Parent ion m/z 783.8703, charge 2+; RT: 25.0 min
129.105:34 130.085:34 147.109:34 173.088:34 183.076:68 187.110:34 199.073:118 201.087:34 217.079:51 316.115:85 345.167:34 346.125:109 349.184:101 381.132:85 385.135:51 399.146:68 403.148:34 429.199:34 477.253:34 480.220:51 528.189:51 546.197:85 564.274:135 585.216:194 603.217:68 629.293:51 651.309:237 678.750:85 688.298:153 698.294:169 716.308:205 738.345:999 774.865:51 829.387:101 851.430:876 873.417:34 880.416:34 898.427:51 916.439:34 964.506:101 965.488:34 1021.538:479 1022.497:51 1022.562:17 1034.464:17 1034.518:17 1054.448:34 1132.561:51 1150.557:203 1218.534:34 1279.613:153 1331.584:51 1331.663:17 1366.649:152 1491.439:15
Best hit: EASEEGLISSSQMAK 99%
Modified residues: none
Precursor mass error: +1.1 ppm
Protein's organism: Actinidia chinensis
Observed mass: 1565.726 Da
Order not fixed by the main ion series: E1-A2, M13-A14
Assigned peaks:
- 738.35: y7
- 851.43: y8
- 1021.54: y10
- 651.31: y6
- 716.31: b7
- 1150.56: y11
- 585.22: b6-H2O
- 698.29: b7-H2O
- 1279.61: y12
- 1366.65: y13
- 564.27: y5
- 346.13: internal-SEE
- 349.18: y3
- 829.39: b8
- 964.51: y9
- 546.20: b5
- 183.08: b2-H2O
- 399.15: b4-H2O
- 603.22: b6
- 217.08: internal-SE
- 528.19: b5-H2O
- 774.87: precursor-H2O^2+
- 898.43: b9-H2O
- 1132.56: y11-H2O
- 1331.58: b13-H2O
- 130.09: y1-NH3
- 147.11: y1
- 173.09: a2
- 201.09: b2
- 477.25: y4
- 916.44: b9
- 1218.53: b12

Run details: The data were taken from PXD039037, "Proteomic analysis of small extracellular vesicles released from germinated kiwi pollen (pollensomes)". Sample organism: Actinidia chinensis. Sample conditions: material: extracellular vesicles from pollen; treatment: germinated pollen; medium: germination medium (10% sucrose, boric acid, calcium nitrate). Protease for the digest: trypsin. The spectra were recorded on TripleTOF 6600.